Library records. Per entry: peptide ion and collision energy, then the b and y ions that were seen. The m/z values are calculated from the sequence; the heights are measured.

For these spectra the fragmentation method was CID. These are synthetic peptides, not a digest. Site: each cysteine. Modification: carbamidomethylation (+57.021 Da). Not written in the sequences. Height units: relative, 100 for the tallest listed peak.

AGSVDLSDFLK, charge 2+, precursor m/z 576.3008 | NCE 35
216.098 [5] b3,
260.197 [3] y2,
315.166 [6] b4,
407.265 [7] y3,
430.193 [9] b5,
468.755 [3] y8++,
512.271 [17] y9++,
522.292 [15] y4,
540.782 [3] y10++,
543.277 [8] b6,
609.324 [48] y5,
630.309 [4] b7,
722.408 [33] y6,
745.336 [4] b8,
837.435 [100] y7,
892.405 [2] b9,
936.504 [13] y8,
1005.489 [7] b10,
1023.536 [6] y9,
1080.557 [1] y10

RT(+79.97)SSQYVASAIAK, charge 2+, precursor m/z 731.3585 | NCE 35
218.150 [25] y2,
331.234 [25] y3,
338.122 [62] b2,
402.271 [30] y4,
425.154 [3] b3,
451.692 [24] b7++,
475.769 [4] y9++,
487.211 [25] b8++,
489.303 [34] y5,
512.186 [6] b4,
530.727 [18] b9++,
560.340 [68] y6,
566.245 [12] b10++,
622.787 [18] b11++,
640.245 [20] b5,
658.306 [14] b12++,
659.409 [31] y7,
803.308 [31] b6,
822.472 [36] y8,
902.377 [58] b7,
950.531 [14] y9,
973.414 [30] b8,
1037.563 [23] y10,
1060.446 [3] b9,
1124.595 [100] y11,
1131.483 [34] b10,
1244.567 [56] b11,
1305.609 [3] y12,
1315.604 [46] b12

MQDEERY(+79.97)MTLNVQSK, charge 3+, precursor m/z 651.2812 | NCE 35
234.145 [4] y2,
260.106 [16] b2,
288.161 [4] y5++,
344.703 [5] y6++,
362.203 [6] y3,
375.133 [8] b3,
395.227 [5] y7++,
460.747 [4] y8++,
461.272 [14] y4,
504.176 [10] b4,
516.678 [16] b7++,
575.315 [56] y5,
582.198 [24] b8++,
633.218 [66] b5,
660.312 [7] y10++,
688.399 [29] y6,
689.264 [15] b10++,
724.834 [16] y11++,
746.286 [14] b11++,
789.320 [64] b6,
795.820 [17] b12++,
846.869 [100] y13++,
859.849 [3] b13++,
903.365 [34] b14++,
910.898 [7] y14++,
920.487 [4] y8,
1032.349 [6] b7,
1163.517 [2] y9,
1264.437 [1] b9,
1377.521 [2] b10

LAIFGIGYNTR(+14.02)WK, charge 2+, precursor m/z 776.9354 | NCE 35
298.213 [7] b3,
333.192 [4] y2,
441.235 [5] y6++,
445.281 [2] b4,
469.746 [19] y7++,
502.302 [21] b5,
503.309 [7] y3,
554.799 [11] y9++,
604.357 [9] y4,
610.843 [4] b11++,
615.386 [6] b6,
628.333 [55] y10++,
672.408 [4] b7,
684.875 [46] y11++,
703.883 [7] b12++,
718.399 [19] y5,
720.393 [15] y12++,
835.471 [3] b8,
881.463 [22] y6,
938.484 [100] y7,
949.514 [1] b9,
1050.562 [2] b10,
1051.568 [20] y8,
1108.590 [50] y9,
1220.679 [12] b11,
1255.658 [20] y10,
1368.742 [2] y11,
1406.758 [4] b12

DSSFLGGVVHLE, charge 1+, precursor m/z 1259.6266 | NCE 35
398.203 [10] y3,
497.272 [8] y4,
596.340 [2] y5,
653.362 [5] y6,
710.383 [12] y7,
763.362 [6] b8,
823.467 [7] y8,
862.430 [9] b9,
970.536 [6] y9,
999.489 [71] b10,
1057.568 [9] y10,
1112.573 [100] b11,
1144.600 [39] y11

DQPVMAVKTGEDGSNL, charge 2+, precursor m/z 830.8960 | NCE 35
244.093 [3] b2,
341.146 [4] b3,
390.198 [1] y4,
435.231 [1] b8++,
440.214 [9] b4,
460.720 [3] y9++,
485.755 [3] b9++,
505.225 [5] y5,
510.254 [7] y10++,
514.266 [6] b10++,
545.772 [2] y11++,
571.254 [21] b5,
611.293 [3] y12++,
634.268 [7] y6,
636.300 [4] b12++,
642.292 [50] b6,
660.827 [7] y13++,
664.811 [12] b13++,
691.289 [13] y7,
708.327 [11] b14++,
709.353 [100] y14++,
741.360 [33] b7,
765.349 [82] b15++,
773.383 [95] y15++,
792.337 [26] y8,
869.455 [4] b8,
920.432 [41] y9,
970.503 [6] b9,
1019.500 [21] y10,
1027.524 [4] b10,
1090.537 [27] y11,
1156.567 [14] b11,
1221.578 [23] y12,
1271.594 [7] b12,
1320.646 [2] y13,
1415.647 [5] b14,
1417.699 [14] y14

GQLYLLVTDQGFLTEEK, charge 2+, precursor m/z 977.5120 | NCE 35
276.155 [2] y2,
299.171 [2] b3,
405.198 [7] y3,
462.235 [5] b4,
506.246 [24] y4,
533.756 [1] y9++,
575.319 [14] b5,
619.330 [18] y5,
688.403 [24] b6,
690.356 [2] y12++,
746.898 [3] y13++,
766.398 [15] y6,
787.471 [44] b7,
823.420 [42] y7,
828.430 [5] y14++,
884.972 [4] y15++,
888.519 [23] b8,
949.001 [7] y16++,
951.478 [25] y8,
1003.546 [8] b9,
1066.505 [50] y9,
1131.604 [17] b10,
1167.553 [100] y10,
1188.626 [13] b11,
1266.621 [60] y11,
1335.694 [14] b12,
1379.705 [35] y12,
1448.778 [23] b13,
1492.789 [14] y13,
1549.826 [10] b14,
1655.853 [4] y14,
1678.869 [8] b15,
1807.911 [5] b16

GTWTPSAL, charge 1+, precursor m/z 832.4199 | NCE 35
290.171 [1] y3,
387.224 [100] y4,
446.203 [7] b4,
488.271 [15] y5,
543.256 [3] b5,
630.288 [5] b6,
674.351 [8] y6,
701.325 [48] b7

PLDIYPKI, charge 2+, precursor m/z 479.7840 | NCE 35
211.144 [25] b2,
260.197 [10] y2,
260.660 [2] y4++,
326.171 [36] b3,
357.250 [52] y3,
374.716 [5] y6++,
414.237 [29] b7++,
439.255 [21] b4,
520.313 [27] y4,
602.318 [37] b5,
633.397 [19] y5,
699.371 [15] b6,
748.424 [100] y6,
827.466 [13] b7,
861.508 [16] y7

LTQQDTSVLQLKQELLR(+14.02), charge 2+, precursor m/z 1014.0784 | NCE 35
302.219 [1] y2,
415.303 [7] y3,
471.256 [2] b4,
521.324 [2] y8++,
544.345 [12] y4,
577.866 [2] y9++,
586.283 [5] b5,
627.401 [2] y10++,
670.917 [5] y11++,
672.404 [31] y5,
678.380 [1] b12++,
687.331 [4] b6,
721.440 [22] y12++,
742.409 [4] b13++,
774.363 [2] b7,
778.954 [9] y13++,
800.499 [48] y6,
806.931 [3] b14++,
842.983 [13] y14++,
863.473 [3] b15++,
873.431 [8] b8,
907.013 [19] y15++,
913.583 [45] y7,
920.015 [2] b16++,
957.536 [18] y16++,
986.515 [12] b9,
1041.641 [52] y8,
1114.574 [6] b10,
1154.726 [100] y9,
1227.658 [9] b11,
1253.794 [24] y10,
1340.826 [35] y11,
1355.753 [3] b12,
1441.874 [44] y12,
1483.812 [4] b13,
1556.901 [18] y13,
1612.854 [7] b14,
1684.959 [6] y14,
1725.938 [3] b15,
1839.022 [6] b16

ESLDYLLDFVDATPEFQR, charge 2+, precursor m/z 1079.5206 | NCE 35
450.246 [7] y3,
579.289 [2] y4,
608.256 [1] b5,
676.341 [100] y5,
721.340 [4] b6,
777.389 [46] y6,
834.424 [6] b7,
848.426 [19] y7,
949.451 [9] b8,
963.453 [59] y8,
1062.521 [24] y9,
1096.520 [7] b9,
1195.588 [18] b10,
1209.590 [21] y10,
1310.615 [10] b11,
1324.617 [31] y11,
1381.652 [17] b12,
1437.701 [19] y12,
1482.700 [33] b13,
1550.785 [6] y13,
1708.795 [2] b15,
1713.848 [2] y14,
1855.864 [1] b16,
1983.922 [2] b17

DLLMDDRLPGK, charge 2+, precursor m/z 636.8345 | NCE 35
204.134 [5] y2,
229.118 [29] b2,
285.690 [5] y5++,
301.187 [44] y3,
342.202 [35] b3,
343.203 [9] y6++,
400.717 [5] y7++,
414.271 [12] y4,
430.203 [1] b7++,
466.237 [33] y8++,
473.243 [4] b4,
486.745 [3] b8++,
522.779 [72] y9++,
535.271 [13] b9++,
563.782 [15] b10++,
570.372 [73] y5,
579.321 [90] y10++,
588.270 [21] b5,
685.399 [50] y6,
703.297 [16] b6,
800.426 [51] y7,
859.398 [35] b7,
931.467 [75] y8,
972.482 [100] b8,
1044.551 [24] y9,
1069.535 [9] b9,
1126.556 [45] b10,
1157.635 [2] y10